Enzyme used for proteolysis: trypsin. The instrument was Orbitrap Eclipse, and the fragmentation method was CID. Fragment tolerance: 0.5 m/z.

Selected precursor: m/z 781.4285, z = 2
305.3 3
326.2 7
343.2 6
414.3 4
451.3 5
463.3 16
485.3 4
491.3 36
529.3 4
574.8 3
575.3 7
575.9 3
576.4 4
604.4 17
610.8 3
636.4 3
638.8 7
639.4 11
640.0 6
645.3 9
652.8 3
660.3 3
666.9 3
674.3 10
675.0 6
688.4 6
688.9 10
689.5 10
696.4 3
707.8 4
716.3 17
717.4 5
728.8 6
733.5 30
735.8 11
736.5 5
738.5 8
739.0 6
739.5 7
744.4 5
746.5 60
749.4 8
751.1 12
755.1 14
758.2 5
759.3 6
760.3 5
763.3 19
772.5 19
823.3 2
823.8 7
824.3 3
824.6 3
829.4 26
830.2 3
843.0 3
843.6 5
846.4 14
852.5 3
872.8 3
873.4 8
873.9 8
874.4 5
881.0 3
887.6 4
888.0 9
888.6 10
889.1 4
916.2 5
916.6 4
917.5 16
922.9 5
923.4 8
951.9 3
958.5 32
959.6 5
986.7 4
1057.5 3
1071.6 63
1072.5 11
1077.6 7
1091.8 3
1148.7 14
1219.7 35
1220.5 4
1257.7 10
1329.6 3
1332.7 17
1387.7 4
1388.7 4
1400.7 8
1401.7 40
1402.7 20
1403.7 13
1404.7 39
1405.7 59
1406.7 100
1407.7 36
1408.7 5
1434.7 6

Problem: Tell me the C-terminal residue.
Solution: Residue: arginine (R).

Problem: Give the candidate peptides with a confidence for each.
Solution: (tmtpro)-WIEIAC(cam)AAPAR
Certainty: 0.99

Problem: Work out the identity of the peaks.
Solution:
ion	m/z
y3-NH3	326.2
y3	343.2
y4	414.3
a1	463.3
y5	485.3
b1	491.3
b2	604.4
y6	645.3
y7	716.3
y7 13C	717.4
b3	733.5
precursor-H2O++	772.5
y8	829.4
b4	846.4
b5	917.5
y9	958.5
y9 13C	959.6
y10	1071.6
y10 13C	1072.5
b6	1077.6
b7	1148.7
b8	1219.7
b10	1387.7
b10 13C	1388.7

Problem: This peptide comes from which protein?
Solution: D-hydantoinase (KY5_6703, A0A291QJ36), residues 366 to 376.

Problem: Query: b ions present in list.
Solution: b1, b2, b3, b4, b5, b6, b7, b8 and b10.